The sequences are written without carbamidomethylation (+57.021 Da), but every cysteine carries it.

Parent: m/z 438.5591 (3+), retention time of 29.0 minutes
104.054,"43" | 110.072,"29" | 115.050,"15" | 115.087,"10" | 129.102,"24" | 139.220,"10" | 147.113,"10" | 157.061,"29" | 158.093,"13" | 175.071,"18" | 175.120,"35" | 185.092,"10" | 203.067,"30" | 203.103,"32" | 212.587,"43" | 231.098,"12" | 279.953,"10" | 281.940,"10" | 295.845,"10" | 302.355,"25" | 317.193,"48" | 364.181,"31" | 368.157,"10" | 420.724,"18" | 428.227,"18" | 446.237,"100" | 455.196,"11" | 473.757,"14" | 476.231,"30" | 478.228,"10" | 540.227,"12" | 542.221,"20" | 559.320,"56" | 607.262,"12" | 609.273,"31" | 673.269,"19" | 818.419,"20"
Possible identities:
#1 TEHKCVLEAAR, probability 99%
Modifications: only the fixed ones
Molecular formula: C54H92N18O18S
Share of listed intensity explained: 44%
Bond coverage: 7 of 10
Protein's organism: Saccharomyces cerevisiae
Residues the ladder does not order: T1-E2, C5-V6
Matched peaks: 175.120 y1, 317.193 y3, 446.237 y4, 559.320 y5, 818.419 y7, 473.757 y8²⁺, 231.098 b2, 368.157 b3, 158.093 y1-NH3, 428.227 y4-H2O, 203.103 a2, 110.072 immonium H

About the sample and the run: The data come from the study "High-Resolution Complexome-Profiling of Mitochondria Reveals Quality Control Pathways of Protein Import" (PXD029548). The sample derives from Saccharomyces cerevisiae. Experimental condition: material: isolated mitochondria; extract: digitonin-solubilised protein complexes, blue native gel slice; fraction: gel slice 113. Cleavage enzyme: trypsin. These spectra were measured on Orbitrap Exploris 480.